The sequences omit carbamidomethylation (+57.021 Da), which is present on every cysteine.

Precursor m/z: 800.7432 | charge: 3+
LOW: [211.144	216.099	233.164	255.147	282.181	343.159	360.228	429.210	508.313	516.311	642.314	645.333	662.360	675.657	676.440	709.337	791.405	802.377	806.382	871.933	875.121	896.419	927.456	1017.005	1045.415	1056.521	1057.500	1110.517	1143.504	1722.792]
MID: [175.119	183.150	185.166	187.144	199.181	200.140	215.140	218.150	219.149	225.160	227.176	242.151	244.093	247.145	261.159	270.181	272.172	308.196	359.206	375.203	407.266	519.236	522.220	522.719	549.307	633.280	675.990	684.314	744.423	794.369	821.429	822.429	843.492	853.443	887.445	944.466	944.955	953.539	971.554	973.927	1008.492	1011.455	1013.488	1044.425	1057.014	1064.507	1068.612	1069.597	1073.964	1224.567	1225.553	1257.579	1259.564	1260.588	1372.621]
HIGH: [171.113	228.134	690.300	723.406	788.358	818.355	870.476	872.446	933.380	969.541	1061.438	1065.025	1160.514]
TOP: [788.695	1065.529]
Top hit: VQQGFQNLGENDVQVEVDLLR, probability 0.90
Mods: none | Molecular formula: C103H166N30O36 | Precursor error: -0.1 ppm | Explained intensity: 10% | Residues the ladder does not order: V1-Q2, Q3-N7, L8-V13, D18-L20
Peak assignments: 175.12 = y(1) | 200.14 = a(2) | 228.13 = b(2) | 308.20 = y(5)++ | 516.31 = y(4) | 744.42 = y(6) | 791.41 = y(14)-NH3++ | 802.38 = b(7) | 843.49 = y(7) | 953.54 = y(8)-H2O | 971.55 = y(8)
Probable second peptide in the scan: GLVPPLVTTNFVVQDQGNCSPR [z=3] - 171.11 = b(2) | 270.18 = b(3) | 272.17 = y(2) | 359.21 = y(3) | 519.24 = y(4) | 633.28 = y(5) | 676.44 = b(7) | 690.30 = y(6) | 818.36 = y(7) | 933.38 = y(8) | 1061.44 = y(9) | 1160.51 = y(10) | 1722.79 = y(15)

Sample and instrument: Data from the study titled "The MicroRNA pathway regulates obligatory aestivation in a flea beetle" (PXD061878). Sampled organism(s): Psylliodes chrysocephalus. The sample: material: whole body, adult females (pool of 4). Digestion enzyme: trypsin. The peptide ions were fragmented by HCD; the mass spectrometer was Q Exactive.